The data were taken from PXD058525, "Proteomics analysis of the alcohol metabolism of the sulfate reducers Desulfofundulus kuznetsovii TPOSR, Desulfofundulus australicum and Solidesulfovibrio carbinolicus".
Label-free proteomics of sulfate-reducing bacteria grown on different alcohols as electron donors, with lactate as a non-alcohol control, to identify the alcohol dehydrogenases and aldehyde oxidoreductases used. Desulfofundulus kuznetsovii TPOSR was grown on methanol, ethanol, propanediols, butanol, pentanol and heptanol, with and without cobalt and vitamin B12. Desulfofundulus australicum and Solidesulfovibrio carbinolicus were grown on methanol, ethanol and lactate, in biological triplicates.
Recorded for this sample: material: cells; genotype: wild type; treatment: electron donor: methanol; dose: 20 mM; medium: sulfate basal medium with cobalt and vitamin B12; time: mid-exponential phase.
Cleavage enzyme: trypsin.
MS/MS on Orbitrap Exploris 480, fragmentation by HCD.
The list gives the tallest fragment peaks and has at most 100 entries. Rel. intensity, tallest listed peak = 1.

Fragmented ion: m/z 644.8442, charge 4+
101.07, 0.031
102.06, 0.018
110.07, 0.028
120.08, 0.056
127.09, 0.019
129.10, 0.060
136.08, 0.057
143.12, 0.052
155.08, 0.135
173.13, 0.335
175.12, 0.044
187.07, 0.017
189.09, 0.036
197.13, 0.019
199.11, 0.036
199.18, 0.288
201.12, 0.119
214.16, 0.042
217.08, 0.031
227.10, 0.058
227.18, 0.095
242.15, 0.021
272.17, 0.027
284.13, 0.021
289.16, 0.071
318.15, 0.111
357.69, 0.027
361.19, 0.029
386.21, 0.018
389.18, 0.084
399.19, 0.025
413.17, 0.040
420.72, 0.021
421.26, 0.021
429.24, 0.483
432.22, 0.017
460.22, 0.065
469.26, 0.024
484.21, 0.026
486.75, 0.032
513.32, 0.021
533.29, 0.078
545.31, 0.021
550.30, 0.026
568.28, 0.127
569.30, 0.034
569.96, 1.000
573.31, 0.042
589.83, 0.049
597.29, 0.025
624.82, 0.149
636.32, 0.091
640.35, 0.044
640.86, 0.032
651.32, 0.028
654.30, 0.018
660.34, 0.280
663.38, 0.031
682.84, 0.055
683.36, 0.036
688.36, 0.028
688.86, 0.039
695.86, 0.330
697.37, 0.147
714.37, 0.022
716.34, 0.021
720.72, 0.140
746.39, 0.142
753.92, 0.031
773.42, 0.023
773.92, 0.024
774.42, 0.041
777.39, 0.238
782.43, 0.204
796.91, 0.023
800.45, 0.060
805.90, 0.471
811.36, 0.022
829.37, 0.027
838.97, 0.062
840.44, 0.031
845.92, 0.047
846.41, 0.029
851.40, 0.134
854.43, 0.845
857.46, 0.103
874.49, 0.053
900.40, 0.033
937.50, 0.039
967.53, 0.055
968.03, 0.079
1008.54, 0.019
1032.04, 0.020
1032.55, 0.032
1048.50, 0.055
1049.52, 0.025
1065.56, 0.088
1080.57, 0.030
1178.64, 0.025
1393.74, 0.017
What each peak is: imm. E 102.06, imm. H 110.07, imm. F 120.08, a2 173.13, y1 175.12, b2 201.12, ALG internal 242.15, PEG internal 284.13, GINT internal 386.21, b4-H2O 399.19, EPEG internal 413.17, y3 421.26, y7^2 469.26, PEGEA internal 484.21, y9^2 533.29, y4 550.30, y10^2 589.83, PEGEAL internal 597.29, y11^2 640.35, y5 663.38, y19^3 688.36, y12-NH3^2 688.86, y12^2 697.37, y20^3 720.72, y13^2 753.92, y14-H2O^2 773.42, y14-NH3^2 773.92, y14-NH3^2+i 774.42, y14^2 782.43, y6 800.45, b8-H2O 811.36, b8 829.37, y15^2 838.97, y16^2 874.49, b9 900.40, y7 937.50, y18^2 967.53, y18^2+i 968.03, y8 1008.54, y19^2 1032.04, y19^2+i 1032.55, y9 1065.56, y20^2 1080.57, y10 1178.64, y12 1393.74
Likeliest peptide: TVSEPEGEALGINTIGAHHLEVFR
Certainty: very likely
Mods: none
Calculated mass: 2575.3031 Da
Intensity explained: 27%
Backbone bonds with an ion: 19 of 23
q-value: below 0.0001
Observed mass: 2575.348 Da
Order not fixed by the main ion series: T1-V2, S3-E4, G7-E8, V22-F23